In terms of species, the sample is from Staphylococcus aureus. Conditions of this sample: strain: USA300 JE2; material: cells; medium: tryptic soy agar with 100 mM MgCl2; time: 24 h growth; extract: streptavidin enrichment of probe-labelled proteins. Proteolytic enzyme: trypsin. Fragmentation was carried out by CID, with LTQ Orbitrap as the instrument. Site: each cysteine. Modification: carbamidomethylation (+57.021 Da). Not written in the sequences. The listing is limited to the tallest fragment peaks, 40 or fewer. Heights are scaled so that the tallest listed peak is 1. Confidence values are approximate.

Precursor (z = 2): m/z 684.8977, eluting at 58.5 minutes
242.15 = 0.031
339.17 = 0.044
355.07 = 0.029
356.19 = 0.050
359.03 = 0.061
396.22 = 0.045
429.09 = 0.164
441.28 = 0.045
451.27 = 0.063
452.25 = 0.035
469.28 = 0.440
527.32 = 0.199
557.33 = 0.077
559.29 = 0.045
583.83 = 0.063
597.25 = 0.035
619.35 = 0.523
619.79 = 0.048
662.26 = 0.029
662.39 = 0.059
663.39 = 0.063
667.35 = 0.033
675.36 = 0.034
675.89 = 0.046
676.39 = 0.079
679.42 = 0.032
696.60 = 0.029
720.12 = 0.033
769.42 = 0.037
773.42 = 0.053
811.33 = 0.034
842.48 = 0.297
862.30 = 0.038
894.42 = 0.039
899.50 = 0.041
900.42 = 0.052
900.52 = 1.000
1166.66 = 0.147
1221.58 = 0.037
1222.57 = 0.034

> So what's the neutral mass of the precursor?
That works out to 1367.781 Da: (m/z − 1.00728) × 2.

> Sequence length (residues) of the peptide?
13 amino acid residues.

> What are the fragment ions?
y6 at 527.32 | y9 +PIY at 900.52 | b2 +QL at 242.15 | b3 +N at 356.19 | b4 +I at 469.28 | b6 +PI at 679.42 | b7 +Y at 842.48 | b8 +G at 899.50 | b11 +GPL at 1166.66 | b3-NH3 at 339.17 | b4-H2O at 451.27 | b4-NH3 at 452.25 | b6-NH3 at 662.39 | a4 at 441.28 | parent-H2O++ at 675.89 | parent-NH3++ at 676.39

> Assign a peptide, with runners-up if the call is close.
1. QLNIPIYGGPLAL, almost certain, 99%

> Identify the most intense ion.
The signal at m/z 900.52 is annotated y9: the last 9 residues (PIYGGPLAL), charge 1+.

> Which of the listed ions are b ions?
b2, b3, b4, b6, b7, b8 and b11.

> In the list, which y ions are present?
y6 and y9.

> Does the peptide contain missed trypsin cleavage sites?
No missed sites.